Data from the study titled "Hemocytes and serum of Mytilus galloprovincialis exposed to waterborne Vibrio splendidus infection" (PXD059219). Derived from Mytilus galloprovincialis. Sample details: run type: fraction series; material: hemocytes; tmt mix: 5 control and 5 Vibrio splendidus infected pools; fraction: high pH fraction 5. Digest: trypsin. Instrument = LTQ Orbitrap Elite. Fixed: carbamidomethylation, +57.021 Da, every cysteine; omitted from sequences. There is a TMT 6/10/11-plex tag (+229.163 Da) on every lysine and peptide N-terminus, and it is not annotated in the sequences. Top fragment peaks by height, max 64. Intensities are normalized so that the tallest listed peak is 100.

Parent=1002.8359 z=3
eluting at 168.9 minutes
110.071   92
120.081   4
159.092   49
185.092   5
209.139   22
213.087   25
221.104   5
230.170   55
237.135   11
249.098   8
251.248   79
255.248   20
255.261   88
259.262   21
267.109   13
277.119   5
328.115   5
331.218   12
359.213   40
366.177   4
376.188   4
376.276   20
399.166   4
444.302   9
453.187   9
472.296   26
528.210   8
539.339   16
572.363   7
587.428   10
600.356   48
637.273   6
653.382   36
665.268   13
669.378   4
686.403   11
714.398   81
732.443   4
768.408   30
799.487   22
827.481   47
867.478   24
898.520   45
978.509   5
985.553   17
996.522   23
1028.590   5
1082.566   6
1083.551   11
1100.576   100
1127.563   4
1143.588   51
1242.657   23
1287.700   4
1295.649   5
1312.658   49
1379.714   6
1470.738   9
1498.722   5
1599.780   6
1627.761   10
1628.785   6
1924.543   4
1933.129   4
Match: ELQNIASDPDWEHVFEVDNYK
P(correct): 99%
Bond coverage: 18 of 20
Species: Mytilus galloprovincialis
Observed mass: 3005.486 Da
Order not fixed by the main ion series: P9-D10, W11-E12
Matched peaks:
110.071   92 <imm H>
120.081   4 <imm F>
159.092   49 <imm W>
185.092   5 <int(DP-28)>
209.139   22 <int(HV-28)>
213.087   25 <int(DP)>
221.104   5 <none>
230.170   55 <tag ion>
237.135   11 <int(HV)>
249.098   8 <int(EH-18)>
251.248   79 <none>
255.248   20 <none>
255.261   88 <none>
259.262   21 <none>
267.109   13 <int(EH)>
277.119   5 <int(FE)>
328.115   5 <int(DPD)>
331.218   12 <a1>
359.213   40 <b1>
366.177   4 <int(EHV)>
376.188   4 <int(VFE)>
376.276   20 <y1>
399.166   4 <int(PDW)>
444.302   9 <a2>
453.187   9 <int(WEH)>
472.296   26 <b2>
528.210   8 <int(PDWE)>
539.339   16 <y2>
572.363   7 <a3>
587.428   10 <none>
600.356   48 <b3>
637.273   6 <none>
653.382   36 <y3>
665.268   13 <int(PDWEH)>
669.378   4 <none>
686.403   11 <a4>
714.398   81 <b4>
732.443   4 <none>
768.408   30 <y4>
799.487   22 <a5>
827.481   47 <b5>
867.478   24 <y5>
898.520   45 <b6>
978.509   5 <y6-18>
985.553   17 <b7>
996.522   23 <y6>
1028.590   5 <none>
1082.566   6 <b8-18>
1083.551   11 <b8-17>
1100.576   100 <b8>
1127.563   4 <none>
1143.588   51 <y7>
1242.657   23 <y8>
1287.700   4 <none>
1295.649   5 <none>
1312.658   49 <b10>
1379.714   6 <y9>
1470.738   9 <none>
1498.722   5 <none>
1599.780   6 <none>
1627.761   10 <none>
1628.785   6 <none>
1924.543   4 <none>
1933.129   4 <none>